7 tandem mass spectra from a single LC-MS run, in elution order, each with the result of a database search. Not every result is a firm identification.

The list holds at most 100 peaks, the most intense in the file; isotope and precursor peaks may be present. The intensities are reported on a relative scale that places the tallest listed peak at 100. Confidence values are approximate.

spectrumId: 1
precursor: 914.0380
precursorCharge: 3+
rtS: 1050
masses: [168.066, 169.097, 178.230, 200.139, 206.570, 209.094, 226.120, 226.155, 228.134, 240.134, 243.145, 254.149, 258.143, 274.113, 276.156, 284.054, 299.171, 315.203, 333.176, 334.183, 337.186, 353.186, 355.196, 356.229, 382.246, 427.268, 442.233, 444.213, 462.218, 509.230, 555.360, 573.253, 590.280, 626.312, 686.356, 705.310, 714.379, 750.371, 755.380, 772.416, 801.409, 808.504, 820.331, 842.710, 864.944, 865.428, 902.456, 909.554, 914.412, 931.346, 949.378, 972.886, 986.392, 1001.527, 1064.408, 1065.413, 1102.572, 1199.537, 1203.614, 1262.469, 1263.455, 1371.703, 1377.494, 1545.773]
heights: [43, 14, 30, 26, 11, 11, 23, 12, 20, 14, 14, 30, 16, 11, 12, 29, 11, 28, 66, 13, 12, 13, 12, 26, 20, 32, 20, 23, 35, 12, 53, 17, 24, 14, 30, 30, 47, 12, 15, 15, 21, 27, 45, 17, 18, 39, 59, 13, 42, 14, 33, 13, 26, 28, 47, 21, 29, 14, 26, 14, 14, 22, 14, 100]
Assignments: 226.120 b(2)-NH3 | 243.145 b(2) | 254.149 int. PGV | 258.143 y(2)-H2O | 276.156 y(2) | 299.171 int. NLA | 333.176 y(3) | 334.183 y(3)+i | 355.196 int. PGVT | 356.229 b(3) | 382.246 int. KPGV | 427.268 b(4) | 444.213 y(4)-H2O | 462.218 y(4) | 555.360 b(5) | 573.253 y(5)-NH3 | 590.280 y(5) | 705.310 y(6) | 808.504 b(8) | 820.331 y(7) | 909.554 b(9) | 949.378 y(8) | 1064.408 y(9) | 1065.413 y(9)+i | 1262.469 y(11)-H3PO4 | 1377.494 y(12)-H3PO4
Suggested sequence: KNLAKPGVTS(ph)TSDS(ph)EDEDDQEGEK via the M+1 peak
How sure: 35%
Other possibilities: KNLAKPGVTSTS(ph)DS(ph)EDEDDQEGEK via the M+1 peak (prob. 35%); KNLAKPGVTST(ph)SDS(ph)EDEDDQEGEK via the M+1 peak (prob. 15%); KNLAKPGVTS(ph)TS(ph)DSEDEDDQEGEK via the M+1 peak (prob. 5%)
Same sequence; the site is what is uncertain.

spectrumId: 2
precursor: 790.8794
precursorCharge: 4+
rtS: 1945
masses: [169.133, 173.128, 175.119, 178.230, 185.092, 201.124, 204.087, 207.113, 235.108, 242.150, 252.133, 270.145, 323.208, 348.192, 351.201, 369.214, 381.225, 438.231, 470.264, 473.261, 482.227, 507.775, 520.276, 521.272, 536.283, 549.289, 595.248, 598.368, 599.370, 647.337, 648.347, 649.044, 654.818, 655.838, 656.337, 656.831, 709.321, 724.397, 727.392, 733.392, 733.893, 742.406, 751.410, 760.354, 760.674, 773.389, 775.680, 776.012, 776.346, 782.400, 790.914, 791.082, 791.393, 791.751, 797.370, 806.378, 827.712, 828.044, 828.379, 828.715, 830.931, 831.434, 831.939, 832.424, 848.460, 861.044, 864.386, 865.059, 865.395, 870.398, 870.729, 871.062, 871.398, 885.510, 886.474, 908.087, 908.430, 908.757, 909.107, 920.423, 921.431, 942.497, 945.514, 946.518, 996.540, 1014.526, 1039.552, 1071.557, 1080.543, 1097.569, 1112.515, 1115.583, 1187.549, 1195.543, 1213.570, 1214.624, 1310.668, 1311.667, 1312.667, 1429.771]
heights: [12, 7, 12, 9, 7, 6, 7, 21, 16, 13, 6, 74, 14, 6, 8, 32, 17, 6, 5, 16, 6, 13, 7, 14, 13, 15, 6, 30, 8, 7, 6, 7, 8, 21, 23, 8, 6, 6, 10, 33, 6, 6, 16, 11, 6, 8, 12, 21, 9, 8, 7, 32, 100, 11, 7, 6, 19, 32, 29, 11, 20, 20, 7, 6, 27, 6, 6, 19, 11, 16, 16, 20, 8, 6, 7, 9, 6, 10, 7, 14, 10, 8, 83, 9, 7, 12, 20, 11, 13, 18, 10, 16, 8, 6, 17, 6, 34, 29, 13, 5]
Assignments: 175.119 y(1) | 520.276 y(9)²⁺ | 598.368 y(5) | 599.370 y(5)+i | 647.337 y(12)-NH3²⁺ | 655.838 y(12)²⁺ | 656.337 y(12)²⁺+i | 773.389 y(15)-H2O²⁺ | 782.400 y(15)²⁺ | 830.931 y(16)²⁺ | 831.434 y(16)²⁺+i | 831.939 y(16)²⁺+2i | 920.423 b(10)-H3PO4 | 921.431 b(10)-H3PO4+i | 942.497 y(8) | 1039.552 y(9) | 1071.557 y(21)²⁺ | 1310.668 y(12) | 1311.667 y(12)+i | 1312.667 y(12)+2i
Suggested sequence: YGGSVGSRSS(ph)PPATDPGPVPSSPSQEPPTKR via the M+1 peak
How sure: 55%
Other possibilities: YGGS(ph)VGSRSSPPATDPGPVPSSPSQEPPTKR via the M+1 peak (prob. 15%); YGGSVGSRS(ph)SPPATDPGPVPSSPSQEPPTKR via the M+1 peak (prob. 10%); YGGSVGS(ph)RSSPPATDPGPVPSSPSQEPPTKR via the M+1 peak (prob. 10%)
Same sequence; the site is what is uncertain.

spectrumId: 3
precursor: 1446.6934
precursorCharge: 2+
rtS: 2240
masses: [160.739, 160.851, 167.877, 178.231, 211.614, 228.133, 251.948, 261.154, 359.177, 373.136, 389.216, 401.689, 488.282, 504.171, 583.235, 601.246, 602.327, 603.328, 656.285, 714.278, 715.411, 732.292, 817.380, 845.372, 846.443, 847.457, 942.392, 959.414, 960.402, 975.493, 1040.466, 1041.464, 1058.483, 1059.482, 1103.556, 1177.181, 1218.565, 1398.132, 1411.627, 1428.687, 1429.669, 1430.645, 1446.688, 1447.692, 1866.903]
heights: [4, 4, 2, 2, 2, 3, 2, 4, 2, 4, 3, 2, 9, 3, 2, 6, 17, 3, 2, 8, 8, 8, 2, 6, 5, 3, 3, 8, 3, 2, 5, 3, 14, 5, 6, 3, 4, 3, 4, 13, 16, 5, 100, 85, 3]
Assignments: 389.216 y(4) | 714.278 b(6)-NH3 | 1446.688 precursor²⁺
Suggested sequence: RC(cam)PTSEAQKRPADVS(ph)PASVSGELNAGK
How sure: 20%
Other possibilities: RAELVEIIVETEAQT(ph)GVS(ph)GFNVAGGGK via the M+1 peak (prob. 15%); RAELVEIIVET(ph)EAQTGVS(ph)GFNVAGGGK via the M+1 peak (prob. 10%)

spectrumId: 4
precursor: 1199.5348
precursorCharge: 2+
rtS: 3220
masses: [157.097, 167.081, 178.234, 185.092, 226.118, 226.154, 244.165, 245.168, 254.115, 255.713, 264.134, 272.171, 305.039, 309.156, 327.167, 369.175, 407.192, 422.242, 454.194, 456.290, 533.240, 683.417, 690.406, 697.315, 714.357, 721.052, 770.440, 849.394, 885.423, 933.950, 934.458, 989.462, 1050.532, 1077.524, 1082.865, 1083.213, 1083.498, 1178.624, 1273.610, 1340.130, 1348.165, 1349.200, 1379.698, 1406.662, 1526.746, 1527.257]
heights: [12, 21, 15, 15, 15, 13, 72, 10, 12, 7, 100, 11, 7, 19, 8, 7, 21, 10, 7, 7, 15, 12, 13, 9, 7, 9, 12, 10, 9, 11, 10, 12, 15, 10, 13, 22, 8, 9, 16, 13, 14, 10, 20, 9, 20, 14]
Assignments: 226.118 b(3) | 226.154 y(2)-H2O | 244.165 y(2) | 245.168 y(2)+i | 309.156 b(4)-H2O | 327.167 b(4) | 1077.524 b(11)
Suggested sequence: APGTPAPVQEENDSTAFMET(ph)PK via the M+1 peak
How sure: 55%
Other possibilities: none

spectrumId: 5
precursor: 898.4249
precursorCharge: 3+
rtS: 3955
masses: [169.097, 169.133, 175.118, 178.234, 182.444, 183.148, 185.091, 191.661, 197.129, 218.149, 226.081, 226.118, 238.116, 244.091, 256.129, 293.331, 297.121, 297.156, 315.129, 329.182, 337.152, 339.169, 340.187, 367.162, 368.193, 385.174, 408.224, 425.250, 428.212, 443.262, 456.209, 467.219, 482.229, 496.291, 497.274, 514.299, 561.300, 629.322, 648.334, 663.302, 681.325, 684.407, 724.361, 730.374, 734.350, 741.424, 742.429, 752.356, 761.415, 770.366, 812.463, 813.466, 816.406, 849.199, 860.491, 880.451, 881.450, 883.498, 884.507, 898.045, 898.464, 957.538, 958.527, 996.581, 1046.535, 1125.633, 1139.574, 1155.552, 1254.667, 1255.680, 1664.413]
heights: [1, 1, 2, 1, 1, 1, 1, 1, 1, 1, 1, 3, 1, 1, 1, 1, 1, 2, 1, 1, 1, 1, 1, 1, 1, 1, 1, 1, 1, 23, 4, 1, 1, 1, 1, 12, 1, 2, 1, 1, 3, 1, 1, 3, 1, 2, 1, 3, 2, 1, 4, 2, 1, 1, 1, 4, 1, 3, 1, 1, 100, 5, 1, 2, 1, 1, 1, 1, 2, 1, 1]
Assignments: 175.118 y(1) | 244.091 b(3)-H3PO4 | 315.129 b(4)-H3PO4 | 340.187 int. PIE | 496.291 y(4)-H2O | 497.274 y(4)-NH3 | 514.299 y(4) | 684.407 y(6) | 741.424 y(7) | 742.429 y(7)+i | 812.463 y(8) | 813.466 y(8)+i | 883.498 y(9) | 884.507 y(9)+i | 996.581 y(10) | 1125.633 y(11) | 1254.667 y(12) | 1255.680 y(12)+i
Suggested sequence: S(ph)SSASSQEEKSHLEELAAGGIPIER via the M+1 peak
How sure: 30%
Other possibilities: SSSASSQEEKS(ph)HLEELAAGGIPIER via the M+1 peak (prob. 20%); SSS(ph)ASSQEEKSHLEELAAGGIPIER via the M+1 peak (prob. 10%); SSSAS(ph)SQEEKSHLEELAAGGIPIER via the M+1 peak (prob. 10%)
Same sequence; the site is what is uncertain.

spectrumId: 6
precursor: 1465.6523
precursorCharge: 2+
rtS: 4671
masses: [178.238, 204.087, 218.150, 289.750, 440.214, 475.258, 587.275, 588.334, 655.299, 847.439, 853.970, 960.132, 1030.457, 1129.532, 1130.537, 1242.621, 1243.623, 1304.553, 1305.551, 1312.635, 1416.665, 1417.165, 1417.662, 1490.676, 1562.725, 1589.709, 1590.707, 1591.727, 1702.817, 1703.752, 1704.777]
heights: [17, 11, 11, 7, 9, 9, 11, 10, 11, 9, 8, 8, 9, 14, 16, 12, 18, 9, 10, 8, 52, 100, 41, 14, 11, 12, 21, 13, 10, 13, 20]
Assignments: 218.150 y(2) | 475.258 y(4) | 588.334 y(5) | 1030.457 y(9)-H3PO4 | 1129.532 y(10)-H3PO4 | 1130.537 y(10)-H3PO4+i | 1242.621 y(11)-H3PO4 | 1243.623 y(11)-H3PO4+i | 1304.553 b(11) | 1305.551 b(11)+i | 1589.709 b(13) | 1590.707 b(13)+i | 1702.817 b(14)
Suggested sequence: SSQSERELEEEWVIVS(ph)DEEIQEAK via the M+1 peak
How sure: 80%
Other possibilities: SSQ(deam)SERELEEEWVIVS(ph)DEEIQEAK (prob. 10%)
The 1 Da shift has two readings: isotope or deamidation.

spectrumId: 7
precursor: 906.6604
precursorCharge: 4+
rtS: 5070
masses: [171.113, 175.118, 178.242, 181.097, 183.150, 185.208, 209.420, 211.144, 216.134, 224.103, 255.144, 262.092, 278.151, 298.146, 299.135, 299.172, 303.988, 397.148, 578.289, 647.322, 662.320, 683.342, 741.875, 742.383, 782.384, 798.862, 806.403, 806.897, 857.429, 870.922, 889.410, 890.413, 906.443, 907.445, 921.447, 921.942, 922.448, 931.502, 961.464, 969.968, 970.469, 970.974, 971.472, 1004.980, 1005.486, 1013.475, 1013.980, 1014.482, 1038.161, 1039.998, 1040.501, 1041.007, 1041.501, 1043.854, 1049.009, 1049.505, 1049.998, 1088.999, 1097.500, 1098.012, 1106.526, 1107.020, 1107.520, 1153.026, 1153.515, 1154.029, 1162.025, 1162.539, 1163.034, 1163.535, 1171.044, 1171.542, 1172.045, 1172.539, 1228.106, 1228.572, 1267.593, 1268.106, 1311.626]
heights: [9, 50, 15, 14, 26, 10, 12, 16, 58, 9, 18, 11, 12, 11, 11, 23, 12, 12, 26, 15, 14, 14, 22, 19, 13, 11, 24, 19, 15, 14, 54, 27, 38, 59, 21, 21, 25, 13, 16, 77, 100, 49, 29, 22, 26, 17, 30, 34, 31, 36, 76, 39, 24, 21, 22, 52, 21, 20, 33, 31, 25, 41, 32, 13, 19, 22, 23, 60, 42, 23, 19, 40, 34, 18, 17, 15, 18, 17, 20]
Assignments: 175.118 y(1) | 183.150 int. PI-CO | 211.144 int. PI | 216.134 b(2) | 299.135 int. PSN | 299.172 b(3)-H3PO4 | 397.148 b(3) | 683.342 y(5) | 741.875 y(12)²⁺ | 742.383 y(12)²⁺+i | 806.403 y(13)²⁺ | 870.922 y(14)²⁺ | 921.447 y(15)²⁺ | 921.942 y(15)²⁺+i | 922.448 y(15)²⁺+2i | 961.464 y(16)-NH3²⁺ | 969.968 y(16)²⁺ | 970.469 y(16)²⁺+i | 970.974 y(16)²⁺+2i | 971.472 y(16)²⁺+3i | 1004.980 y(17)-NH3²⁺ | 1005.486 y(17)-NH3²⁺+i | 1013.475 y(17)²⁺ | 1013.980 y(17)²⁺+i | 1014.482 y(17)²⁺+2i | 1039.998 y(18)-H2O²⁺ | 1040.501 y(18)-NH3²⁺ | 1041.007 y(18)-NH3²⁺+i | 1041.501 y(18)-NH3²⁺+2i | 1049.009 y(18)²⁺ | 1049.505 y(18)²⁺+i | 1049.998 y(18)²⁺+2i | 1097.500 y(19)-H2O²⁺ | 1106.526 y(19)²⁺ | 1107.020 y(19)²⁺+i | 1107.520 y(19)²⁺+2i | 1162.025 y(20)-H2O²⁺ | 1162.539 y(20)-NH3²⁺ | 1163.034 y(20)-NH3²⁺+i | 1163.535 y(20)-NH3²⁺+2i | 1171.044 y(20)²⁺ | 1171.542 y(20)²⁺+i | 1172.045 y(20)²⁺+2i | 1172.539 y(20)²⁺+3i | 1267.593 y(22)-NH3²⁺ | 1268.106 y(22)-NH3²⁺+i
Suggested sequence: SKT(ph)PPSNLS(ph)PIEDASPTEELRQAAEMEELHR via the M+1 peak
How sure: 70%
Other possibilities: SKT(ph)PPS(ph)NLSPIEDASPTEELRQAAEMEELHR via the M+1 peak (prob. 10%)
Same sequence; the site is what is uncertain.

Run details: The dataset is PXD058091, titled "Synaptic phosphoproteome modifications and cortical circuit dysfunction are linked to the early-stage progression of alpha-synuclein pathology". Species sampled: Mus musculus. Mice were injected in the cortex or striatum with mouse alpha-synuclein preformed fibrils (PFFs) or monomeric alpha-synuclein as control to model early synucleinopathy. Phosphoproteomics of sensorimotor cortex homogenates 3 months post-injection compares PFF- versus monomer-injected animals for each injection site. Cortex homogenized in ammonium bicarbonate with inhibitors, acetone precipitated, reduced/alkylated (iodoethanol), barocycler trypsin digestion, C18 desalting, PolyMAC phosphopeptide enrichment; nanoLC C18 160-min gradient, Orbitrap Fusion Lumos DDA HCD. Conditions of this sample: strain: C57; material: sensorimotor cortex homogenate; treatment: alpha-synuclein preformed fibrils; time: 3 months post-injection; extract: phosphopeptide enrichment (PolyMAC). The digestion used trypsin. MS instrument: Orbitrap Fusion Lumos | fragmentation: HCD.